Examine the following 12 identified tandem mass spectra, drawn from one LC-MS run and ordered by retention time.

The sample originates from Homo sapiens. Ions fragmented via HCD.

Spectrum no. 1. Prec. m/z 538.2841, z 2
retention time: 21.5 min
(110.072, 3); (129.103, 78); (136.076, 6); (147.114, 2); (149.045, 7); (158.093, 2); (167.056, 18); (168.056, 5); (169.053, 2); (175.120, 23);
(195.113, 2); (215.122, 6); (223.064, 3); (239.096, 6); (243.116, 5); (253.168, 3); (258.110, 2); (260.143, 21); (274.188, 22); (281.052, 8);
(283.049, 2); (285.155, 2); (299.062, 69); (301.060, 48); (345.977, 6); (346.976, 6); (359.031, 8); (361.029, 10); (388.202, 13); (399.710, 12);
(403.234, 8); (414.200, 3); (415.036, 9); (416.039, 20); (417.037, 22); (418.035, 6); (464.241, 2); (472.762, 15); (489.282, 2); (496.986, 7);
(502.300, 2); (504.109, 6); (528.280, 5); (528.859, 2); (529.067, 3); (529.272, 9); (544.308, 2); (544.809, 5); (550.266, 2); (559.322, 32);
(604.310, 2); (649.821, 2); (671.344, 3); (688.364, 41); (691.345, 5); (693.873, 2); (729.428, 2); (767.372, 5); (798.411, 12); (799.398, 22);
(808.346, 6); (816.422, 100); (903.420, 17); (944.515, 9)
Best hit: MKQEGVEVR
How sure: 99%
Not ruled out: n/a
Fragment assignments: 158.093 is y_1-17, 175.120 is y_1, 243.116 is b_2-17, 258.110 is QE internal, 260.143 is b_2, 274.188 is y_2, 388.202 is b_3, 399.710 is y_7-18^2, 403.234 is y_3, 414.200 is QEGV internal, 472.762 is y_8^2, 502.300 is y_4, 529.272 is p-18^2, 559.322 is y_5, 671.344 is y_6-17, 688.364 is y_6, 798.411 is y_7-18, 799.398 is y_7-17, 816.422 is y_7, 944.515 is y_8

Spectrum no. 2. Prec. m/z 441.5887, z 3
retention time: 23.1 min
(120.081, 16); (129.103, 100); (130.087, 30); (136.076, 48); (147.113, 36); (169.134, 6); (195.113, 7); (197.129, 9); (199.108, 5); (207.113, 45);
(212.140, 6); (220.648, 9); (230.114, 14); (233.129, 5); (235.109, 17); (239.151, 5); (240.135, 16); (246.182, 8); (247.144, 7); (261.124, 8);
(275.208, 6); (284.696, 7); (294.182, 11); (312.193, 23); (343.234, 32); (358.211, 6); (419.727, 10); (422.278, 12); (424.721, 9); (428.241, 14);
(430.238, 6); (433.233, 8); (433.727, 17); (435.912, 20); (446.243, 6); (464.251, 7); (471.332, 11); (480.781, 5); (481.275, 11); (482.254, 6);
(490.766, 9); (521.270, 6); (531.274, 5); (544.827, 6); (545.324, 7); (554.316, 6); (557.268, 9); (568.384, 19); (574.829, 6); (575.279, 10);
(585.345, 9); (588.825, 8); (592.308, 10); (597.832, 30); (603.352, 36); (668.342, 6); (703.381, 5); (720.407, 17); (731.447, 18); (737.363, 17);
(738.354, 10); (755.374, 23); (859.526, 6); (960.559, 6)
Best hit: KSFTQKYPPVK
How sure: 99%
Not ruled out: n/a
Fragment assignments: 120.081 is F immonium, 129.103 is y_1-18, 130.087 is y_1-17, 136.076 is Y immonium, 147.113 is y_1, 169.134 is PV-28 internal, 195.113 is PP internal, 197.129 is PV internal, 199.108 is b_2-17, 207.113 is SF-28 internal, 220.648 is y_4^2, 230.114 is TQ internal, 233.129 is YP-28 internal, 235.109 is SF internal, 246.182 is y_2, 261.124 is YP internal, 294.182 is PPV internal, 343.234 is y_3, 358.211 is TQK internal, 422.278 is y_4-18, 433.233 is b_7-18^2, 433.727 is b_7-17^2, 435.912 is p-17^3, 446.243 is b_4-18, 464.251 is b_4, 480.781 is y_8^2, 482.254 is b_8-17^2, 490.766 is b_8^2, 521.270 is TQKY internal, 554.316 is y_9^2, 575.279 is b_5-17, 588.825 is b_10^2, 592.308 is b_5, 597.832 is y_10^2, 603.352 is y_5, 703.381 is b_6-17, 720.407 is b_6, 731.447 is y_6, 960.559 is y_8

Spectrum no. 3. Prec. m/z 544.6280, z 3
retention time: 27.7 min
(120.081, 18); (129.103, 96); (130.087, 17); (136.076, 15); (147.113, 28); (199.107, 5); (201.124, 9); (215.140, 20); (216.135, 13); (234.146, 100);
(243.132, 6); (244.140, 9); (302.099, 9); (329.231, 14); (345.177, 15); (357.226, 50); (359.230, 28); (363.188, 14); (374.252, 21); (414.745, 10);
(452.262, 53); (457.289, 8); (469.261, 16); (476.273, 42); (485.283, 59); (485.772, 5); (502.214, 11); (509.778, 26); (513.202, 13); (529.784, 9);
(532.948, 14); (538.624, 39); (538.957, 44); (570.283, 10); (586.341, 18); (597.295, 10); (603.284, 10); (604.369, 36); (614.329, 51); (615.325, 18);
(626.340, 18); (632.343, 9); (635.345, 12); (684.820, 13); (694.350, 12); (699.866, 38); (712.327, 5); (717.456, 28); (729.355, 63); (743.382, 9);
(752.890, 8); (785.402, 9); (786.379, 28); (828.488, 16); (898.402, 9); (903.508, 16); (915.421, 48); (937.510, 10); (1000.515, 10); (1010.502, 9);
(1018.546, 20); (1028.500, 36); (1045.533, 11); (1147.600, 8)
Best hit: RSIQEN[+0.9840]GELKIESK
How sure: 99%
Not ruled out: n/a
Fragment assignments: 129.103 is y_1-18, 130.087 is y_1-17, 147.113 is y_1, 201.124 is SI internal, 216.135 is y_2-18, 234.146 is y_2, 244.140 is b_2, 302.099 is EN[+0.9840]G internal, 329.231 is a_3, 345.177 is y_3-18, 357.226 is b_3, 359.230 is y_6^2, 363.188 is y_3, 414.745 is y_7-18^2, 452.262 is y_8^2, 457.289 is a_4, 476.273 is y_4, 485.283 is b_4, 509.778 is y_9^2, 538.624 is p-18^3, 538.957 is p-18^3 iso1, 597.295 is b_5-17, 604.369 is y_5, 614.329 is b_5, 626.340 is b_11-18^2, 635.345 is b_11^2, 699.866 is b_12^2, 712.327 is b_6-17, 717.456 is y_6, 729.355 is b_6, 743.382 is b_13^2, 786.379 is b_7, 828.488 is y_7-18, 915.421 is b_8, 1000.515 is a_9, 1010.502 is b_9-18, 1018.546 is y_9, 1028.500 is b_9

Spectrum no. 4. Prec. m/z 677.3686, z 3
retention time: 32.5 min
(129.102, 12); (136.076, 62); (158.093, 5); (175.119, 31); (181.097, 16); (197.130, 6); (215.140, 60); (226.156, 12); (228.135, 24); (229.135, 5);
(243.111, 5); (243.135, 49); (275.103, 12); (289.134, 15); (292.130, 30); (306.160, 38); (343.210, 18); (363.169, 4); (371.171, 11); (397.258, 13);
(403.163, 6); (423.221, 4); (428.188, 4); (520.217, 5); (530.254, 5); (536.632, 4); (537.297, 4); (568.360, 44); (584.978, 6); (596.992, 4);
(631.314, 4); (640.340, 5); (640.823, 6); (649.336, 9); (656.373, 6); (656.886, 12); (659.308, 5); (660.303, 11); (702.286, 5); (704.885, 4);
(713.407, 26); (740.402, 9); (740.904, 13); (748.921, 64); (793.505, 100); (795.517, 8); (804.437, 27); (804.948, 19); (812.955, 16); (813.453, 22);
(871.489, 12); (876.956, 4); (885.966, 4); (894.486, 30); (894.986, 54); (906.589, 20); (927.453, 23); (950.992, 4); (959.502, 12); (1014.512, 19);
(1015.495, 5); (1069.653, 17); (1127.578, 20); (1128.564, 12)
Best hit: LEYQANNQYIPKPKPAR
How sure: 99%
Not ruled out: n/a
Fragment assignments: 136.076 is Y immonium, 158.093 is y_1-17, 175.119 is y_1, 215.140 is a_2, 226.156 is PK internal, 243.111 is NQ internal, 243.135 is b_2, 292.130 is YQ internal, 343.210 is y_3, 363.169 is YQA internal, 397.258 is y_7^2, 428.188 is QANN internal, 520.217 is NNQY internal, 568.360 is y_5, 656.373 is y_11^2, 704.885 is y_12-17^2, 713.407 is y_12^2, 740.402 is y_13-17^2, 740.904 is y_13-17^2 iso1, 748.921 is y_13^2, 793.505 is y_7, 804.437 is y_14-17^2, 812.955 is y_14^2, 813.453 is y_14^2 iso1, 885.966 is y_15-17^2, 894.486 is y_15^2, 894.986 is y_15^2 iso1, 906.589 is y_8, 1069.653 is y_9

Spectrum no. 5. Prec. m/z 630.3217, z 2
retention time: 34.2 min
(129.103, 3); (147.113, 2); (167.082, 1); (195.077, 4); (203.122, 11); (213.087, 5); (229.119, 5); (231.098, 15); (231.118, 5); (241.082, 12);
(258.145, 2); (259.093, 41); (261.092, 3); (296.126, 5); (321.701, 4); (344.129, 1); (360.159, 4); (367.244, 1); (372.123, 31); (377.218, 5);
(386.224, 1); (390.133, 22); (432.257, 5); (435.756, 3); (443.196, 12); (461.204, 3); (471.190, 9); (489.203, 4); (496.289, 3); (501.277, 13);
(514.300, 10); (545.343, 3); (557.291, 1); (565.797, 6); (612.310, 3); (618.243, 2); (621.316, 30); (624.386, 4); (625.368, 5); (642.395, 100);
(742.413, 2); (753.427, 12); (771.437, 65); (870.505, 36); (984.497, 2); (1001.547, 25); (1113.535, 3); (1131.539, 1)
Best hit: EEMVEPLREK
How sure: 99%
Not ruled out: n/a
Fragment assignments: 129.103 is y_1-18, 147.113 is y_1, 203.122 is MV-28 internal, 229.119 is VE internal, 231.098 is a_2, 231.118 is MV internal, 241.082 is b_2-18, 258.145 is y_2-18, 259.093 is b_2, 261.092 is EM internal, 321.701 is y_5^2, 360.159 is EMV internal, 367.244 is PLR internal, 372.123 is b_3-18, 377.218 is y_6-18^2, 386.224 is y_6^2, 390.133 is b_3, 432.257 is y_3, 435.756 is y_7^2, 461.204 is a_4, 471.190 is b_4-18, 489.203 is b_4, 496.289 is EPLR internal, 501.277 is y_8^2, 545.343 is y_4, 557.291 is y_9-17^2, 565.797 is y_9^2, 618.243 is b_5, 621.316 is p-18^2, 624.386 is y_5-18, 625.368 is y_5-17, 642.395 is y_5, 753.427 is y_6-18, 771.437 is y_6, 870.505 is y_7, 1001.547 is y_8, 1113.535 is b_9

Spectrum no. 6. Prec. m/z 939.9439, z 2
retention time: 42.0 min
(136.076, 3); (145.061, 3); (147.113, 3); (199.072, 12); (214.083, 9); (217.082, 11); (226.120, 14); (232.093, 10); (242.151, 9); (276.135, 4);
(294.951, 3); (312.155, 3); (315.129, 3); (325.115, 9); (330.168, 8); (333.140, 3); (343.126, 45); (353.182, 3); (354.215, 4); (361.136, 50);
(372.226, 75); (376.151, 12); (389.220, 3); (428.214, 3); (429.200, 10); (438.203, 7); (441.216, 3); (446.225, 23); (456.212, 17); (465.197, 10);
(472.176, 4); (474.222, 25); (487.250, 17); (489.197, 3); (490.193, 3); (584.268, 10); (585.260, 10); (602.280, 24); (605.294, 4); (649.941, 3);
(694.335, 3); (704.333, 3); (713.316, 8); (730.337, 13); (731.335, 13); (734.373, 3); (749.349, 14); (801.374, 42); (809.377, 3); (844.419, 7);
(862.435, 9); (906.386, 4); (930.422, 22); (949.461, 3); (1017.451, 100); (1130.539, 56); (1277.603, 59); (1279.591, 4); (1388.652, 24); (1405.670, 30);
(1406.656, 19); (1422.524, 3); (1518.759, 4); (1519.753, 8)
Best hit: SGSEIQFLSEAQDDPQK
How sure: 99%
Not ruled out: n/a
Fragment assignments: 145.061 is b_2, 147.113 is y_1, 199.072 is SE-18 internal, 214.083 is b_3-18, 217.082 is SE internal, 226.120 is PQ internal, 232.093 is b_3, 242.151 is IQ internal, 276.135 is QF internal, 312.155 is SEI-18 internal, 315.129 is AQD internal, 330.168 is SEI internal, 333.140 is a_4, 343.126 is b_4-18, 354.215 is y_3-18, 361.136 is b_4, 372.226 is y_3, 389.220 is IQF internal, 446.225 is a_5, 456.212 is b_5-18, 474.222 is b_5, 487.250 is y_4, 584.268 is b_6-18, 585.260 is b_6-17, 602.280 is b_6, 694.335 is y_12-18^2, 713.316 is y_6-17, 730.337 is y_6, 731.335 is b_7-18, 749.349 is b_7, 801.374 is y_7, 844.419 is b_8-18, 862.435 is b_8, 930.422 is y_8, 949.461 is b_9, 1017.451 is y_9, 1130.539 is y_10, 1277.603 is b_12, 1388.652 is y_12-17, 1405.670 is y_12, 1518.759 is y_13

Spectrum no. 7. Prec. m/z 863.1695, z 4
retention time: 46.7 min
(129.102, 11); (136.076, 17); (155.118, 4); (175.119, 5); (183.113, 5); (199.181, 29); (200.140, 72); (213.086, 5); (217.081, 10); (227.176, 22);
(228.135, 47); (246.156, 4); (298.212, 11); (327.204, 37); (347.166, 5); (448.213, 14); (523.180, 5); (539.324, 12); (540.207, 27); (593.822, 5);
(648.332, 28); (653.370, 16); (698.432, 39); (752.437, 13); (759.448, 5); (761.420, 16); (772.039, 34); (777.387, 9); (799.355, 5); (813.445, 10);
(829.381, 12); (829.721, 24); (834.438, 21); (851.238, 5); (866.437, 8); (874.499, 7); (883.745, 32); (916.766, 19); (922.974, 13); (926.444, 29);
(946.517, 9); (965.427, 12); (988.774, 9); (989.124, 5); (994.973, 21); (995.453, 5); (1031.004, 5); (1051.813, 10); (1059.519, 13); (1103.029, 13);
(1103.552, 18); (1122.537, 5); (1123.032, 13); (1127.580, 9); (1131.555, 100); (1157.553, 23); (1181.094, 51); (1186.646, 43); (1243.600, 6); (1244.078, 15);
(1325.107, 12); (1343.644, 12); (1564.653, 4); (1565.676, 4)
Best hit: LLASTSEVYGDPEVHPQSEDYWGHVNPIGPR
How sure: 99%
Not ruled out: n/a
Fragment assignments: 136.076 is Y immonium, 175.119 is y_1, 199.181 is a_2, 227.176 is b_2, 298.212 is b_3, 539.324 is y_5, 648.332 is y_11^2, 653.370 is y_6, 752.437 is y_7, 772.039 is y_20^3, 829.381 is y_22^3, 829.721 is y_22^3 iso1, 883.745 is y_23^3, 916.766 is y_24^3, 926.444 is y_16^2, 946.517 is y_9, 988.774 is y_26^3, 994.973 is y_17^2, 1157.553 is y_20^2, 1243.600 is y_22^2, 1325.107 is y_23^2

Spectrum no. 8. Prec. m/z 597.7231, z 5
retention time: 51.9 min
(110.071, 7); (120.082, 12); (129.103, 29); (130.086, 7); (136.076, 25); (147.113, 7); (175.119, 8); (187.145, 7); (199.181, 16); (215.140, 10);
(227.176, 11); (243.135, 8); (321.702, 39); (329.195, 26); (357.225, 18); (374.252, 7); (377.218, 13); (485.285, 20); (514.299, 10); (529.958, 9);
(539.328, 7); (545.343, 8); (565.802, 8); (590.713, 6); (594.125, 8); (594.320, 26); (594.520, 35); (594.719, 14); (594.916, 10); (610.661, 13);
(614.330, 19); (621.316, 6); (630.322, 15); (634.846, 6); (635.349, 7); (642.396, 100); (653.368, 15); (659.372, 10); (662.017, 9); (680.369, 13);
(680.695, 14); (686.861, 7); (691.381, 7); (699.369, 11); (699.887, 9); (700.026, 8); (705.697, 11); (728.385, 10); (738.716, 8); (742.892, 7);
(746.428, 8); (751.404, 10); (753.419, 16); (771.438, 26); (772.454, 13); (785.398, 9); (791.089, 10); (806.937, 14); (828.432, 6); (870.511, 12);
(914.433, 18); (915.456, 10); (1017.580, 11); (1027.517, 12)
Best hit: RSIQENGELKIESKIEEMVEPLREK
How sure: 99%
Not ruled out: n/a
Fragment assignments: 129.103 is y_1-18, 130.086 is y_1-17, 147.113 is y_1, 215.140 is EL-28 internal, 243.135 is EL internal, 321.702 is y_5^2, 357.225 is b_3, 377.218 is y_6-18^2, 485.285 is b_4, 529.958 is y_13^3, 545.343 is y_4, 565.802 is y_9^2, 594.125 is p-18^5, 594.320 is p-17^5, 594.520 is p-17^5 iso1, 594.719 is p-17^5 iso2, 594.916 is p-17^5 iso3, 610.661 is y_15^3, 614.330 is b_5, 621.316 is y_10-18^2, 630.322 is y_10^2, 634.846 is b_11^2, 635.349 is b_11^2 iso1, 642.396 is y_5, 653.368 is y_16^3, 662.017 is b_17^3, 686.861 is y_11^2, 699.369 is b_12^2, 705.697 is b_18^3, 738.716 is b_19^3, 742.892 is b_13^2, 753.419 is y_6-18, 771.438 is y_6, 785.398 is b_7, 791.089 is y_20^3, 806.937 is b_14^2, 870.511 is y_7, 914.433 is b_8, 1027.517 is b_9

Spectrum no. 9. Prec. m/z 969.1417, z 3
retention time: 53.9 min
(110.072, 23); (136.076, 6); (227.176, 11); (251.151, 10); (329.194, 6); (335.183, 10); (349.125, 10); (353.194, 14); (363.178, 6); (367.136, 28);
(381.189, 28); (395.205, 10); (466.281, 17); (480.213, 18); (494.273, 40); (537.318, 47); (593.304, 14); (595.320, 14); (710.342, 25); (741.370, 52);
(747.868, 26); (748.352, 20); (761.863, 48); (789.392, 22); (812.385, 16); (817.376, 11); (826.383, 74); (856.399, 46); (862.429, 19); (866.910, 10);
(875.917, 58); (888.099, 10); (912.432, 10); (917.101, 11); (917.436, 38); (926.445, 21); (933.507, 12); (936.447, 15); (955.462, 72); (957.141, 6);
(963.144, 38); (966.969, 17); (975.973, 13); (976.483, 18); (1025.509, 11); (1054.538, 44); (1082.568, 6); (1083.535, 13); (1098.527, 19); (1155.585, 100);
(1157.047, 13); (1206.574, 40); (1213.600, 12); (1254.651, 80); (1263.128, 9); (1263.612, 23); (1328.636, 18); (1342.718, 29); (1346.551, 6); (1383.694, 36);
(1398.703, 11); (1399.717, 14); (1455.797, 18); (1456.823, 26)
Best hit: VGSHLTDKLMMDGHEVTVVDNFFTGR
How sure: 99%
Not ruled out: n/a
Fragment assignments: 110.072 is H immonium, 251.151 is HL internal, 353.194 is a_4, 363.178 is b_4-18, 381.189 is b_4, 395.205 is GSHL internal, 466.281 is a_5, 494.273 is b_5, 595.320 is b_6, 710.342 is b_7, 741.370 is y_6, 761.863 is b_14^2, 789.392 is y_14^2, 817.376 is b_15-18^2, 826.383 is b_15^2, 856.399 is y_7, 866.910 is b_16-18^2, 875.917 is b_16^2, 888.099 is y_23^3, 912.432 is y_16^2, 917.436 is b_17-18^2, 926.445 is b_17^2, 933.507 is b_9-18, 955.462 is y_8, 963.144 is p-18^3, 966.969 is b_18-18^2, 975.973 is b_18^2, 976.483 is b_18^2 iso1, 1025.509 is b_19^2, 1054.538 is y_9, 1082.568 is b_10, 1098.527 is y_19^2, 1155.585 is y_10, 1206.574 is y_21^2, 1213.600 is b_11, 1254.651 is y_11, 1263.128 is y_22^2, 1328.636 is b_12, 1383.694 is y_12

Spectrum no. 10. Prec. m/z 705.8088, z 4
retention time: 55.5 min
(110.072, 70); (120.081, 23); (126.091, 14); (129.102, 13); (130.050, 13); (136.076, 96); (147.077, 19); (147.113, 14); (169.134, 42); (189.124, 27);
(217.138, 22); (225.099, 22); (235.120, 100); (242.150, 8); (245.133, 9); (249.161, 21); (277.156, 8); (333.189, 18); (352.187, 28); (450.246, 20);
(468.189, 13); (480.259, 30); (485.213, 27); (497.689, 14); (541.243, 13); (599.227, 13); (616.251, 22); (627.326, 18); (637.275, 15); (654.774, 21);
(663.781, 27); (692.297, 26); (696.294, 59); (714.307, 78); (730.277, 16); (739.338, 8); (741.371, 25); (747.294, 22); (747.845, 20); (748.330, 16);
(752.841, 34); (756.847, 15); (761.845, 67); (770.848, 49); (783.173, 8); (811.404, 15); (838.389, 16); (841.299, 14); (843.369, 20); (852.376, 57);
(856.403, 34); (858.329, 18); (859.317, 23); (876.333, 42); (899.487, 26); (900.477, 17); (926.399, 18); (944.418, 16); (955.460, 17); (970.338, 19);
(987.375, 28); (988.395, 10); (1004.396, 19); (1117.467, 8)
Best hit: HPSWMAAYHMNTIYLQEMMHSNQ
How sure: 90%
Not ruled out: n/a
Fragment assignments: 110.072 is H immonium, 130.050 is y_1-17, 136.076 is Y immonium, 147.077 is y_1, 225.099 is HS internal, 235.120 is b_2, 242.150 is LQ internal, 249.161 is IY-28 internal, 277.156 is IY internal, 468.189 is y_4-17, 485.213 is y_4, 541.243 is b_9^2, 599.227 is y_5-17, 616.251 is y_5, 654.774 is b_11-18^2, 663.781 is b_11^2, 692.297 is b_6-18, 714.307 is b_12^2, 730.277 is y_6-17, 739.338 is y_12-17^2, 747.294 is y_6, 747.845 is y_12^2, 761.845 is b_13-18^2, 770.848 is b_13^2, 843.369 is b_14-18^2, 852.376 is b_14^2, 858.329 is y_7-18, 859.317 is y_7-17, 876.333 is y_7, 926.399 is b_8-18, 944.418 is b_8, 987.375 is y_8-17, 1004.396 is y_8, 1117.467 is y_9

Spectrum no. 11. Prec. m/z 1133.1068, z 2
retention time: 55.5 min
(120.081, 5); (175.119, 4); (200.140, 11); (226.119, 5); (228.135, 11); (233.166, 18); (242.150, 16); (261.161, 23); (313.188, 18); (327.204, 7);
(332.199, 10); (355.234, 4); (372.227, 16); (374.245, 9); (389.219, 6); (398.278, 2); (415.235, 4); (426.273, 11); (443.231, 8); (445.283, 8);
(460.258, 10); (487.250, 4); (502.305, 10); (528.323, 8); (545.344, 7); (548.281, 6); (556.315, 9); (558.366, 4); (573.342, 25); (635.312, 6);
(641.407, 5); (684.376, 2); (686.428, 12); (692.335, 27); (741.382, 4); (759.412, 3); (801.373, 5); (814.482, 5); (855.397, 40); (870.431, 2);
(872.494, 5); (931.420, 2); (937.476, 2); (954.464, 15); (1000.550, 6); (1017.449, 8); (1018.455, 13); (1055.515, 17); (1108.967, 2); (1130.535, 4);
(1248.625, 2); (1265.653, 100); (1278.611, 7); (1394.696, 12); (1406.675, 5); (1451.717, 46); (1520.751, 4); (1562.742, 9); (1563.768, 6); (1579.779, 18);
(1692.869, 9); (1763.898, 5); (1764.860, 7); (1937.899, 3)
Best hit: FILQALQGEPLTVYGSGSQTR
How sure: 99%
Not ruled out: n/a
Fragment assignments: 120.081 is F immonium, 175.119 is y_1, 233.166 is a_2, 242.150 is LQ internal, 261.161 is b_2, 313.188 is LQA internal, 355.234 is ILQ internal, 374.245 is b_3, 426.273 is ILQA internal, 502.305 is b_4, 545.344 is a_5, 548.281 is y_5, 556.315 is b_5-17, 573.342 is b_5, 635.312 is y_6, 686.428 is b_6, 692.335 is y_7, 814.482 is b_7, 855.397 is y_8, 937.476 is y_18-18^2, 954.464 is y_9, 1000.550 is b_9, 1055.515 is y_10, 1248.625 is y_12-17, 1265.653 is y_12, 1394.696 is y_13, 1451.717 is y_14, 1562.742 is y_15-17, 1579.779 is y_15, 1692.869 is y_16, 1763.898 is y_17

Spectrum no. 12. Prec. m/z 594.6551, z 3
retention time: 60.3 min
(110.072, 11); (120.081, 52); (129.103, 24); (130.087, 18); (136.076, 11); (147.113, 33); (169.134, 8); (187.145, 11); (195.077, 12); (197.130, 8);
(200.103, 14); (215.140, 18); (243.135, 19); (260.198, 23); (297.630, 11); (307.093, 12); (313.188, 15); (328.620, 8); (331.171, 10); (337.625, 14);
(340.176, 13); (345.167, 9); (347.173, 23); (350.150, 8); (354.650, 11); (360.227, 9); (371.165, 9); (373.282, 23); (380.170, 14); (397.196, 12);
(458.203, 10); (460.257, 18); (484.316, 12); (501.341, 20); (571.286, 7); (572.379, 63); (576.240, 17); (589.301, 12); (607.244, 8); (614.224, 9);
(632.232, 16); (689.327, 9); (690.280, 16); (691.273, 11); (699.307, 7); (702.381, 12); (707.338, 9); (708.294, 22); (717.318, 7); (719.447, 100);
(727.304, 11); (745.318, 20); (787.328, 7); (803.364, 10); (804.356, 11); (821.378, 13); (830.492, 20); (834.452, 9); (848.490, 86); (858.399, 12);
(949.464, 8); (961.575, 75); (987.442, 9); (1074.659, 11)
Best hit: NPEEHTILEFAQLIK
How sure: 99%
Not ruled out: n/a
Fragment assignments: 110.072 is H immonium, 120.081 is F immonium, 129.103 is y_1-18, 130.087 is y_1-17, 147.113 is y_1, 187.145 is y_3^2, 195.077 is b_2-17, 197.130 is TI-18 internal, 200.103 is AQ internal, 215.140 is TI internal, 243.135 is LE internal, 260.198 is y_2, 313.188 is AQL internal, 347.173 is FAQ internal, 354.650 is b_6^2, 360.227 is y_6^2, 373.282 is y_3, 460.257 is FAQL internal, 484.316 is y_4-17, 501.341 is y_4, 572.379 is y_5, 607.244 is b_5, 690.280 is b_6-18, 691.273 is b_6-17, 707.338 is PEEHTI internal, 708.294 is b_6, 719.447 is y_6, 803.364 is b_7-18, 804.356 is b_7-17, 821.378 is b_7, 834.452 is y_14^2, 848.490 is y_7, 961.575 is y_8, 1074.659 is y_9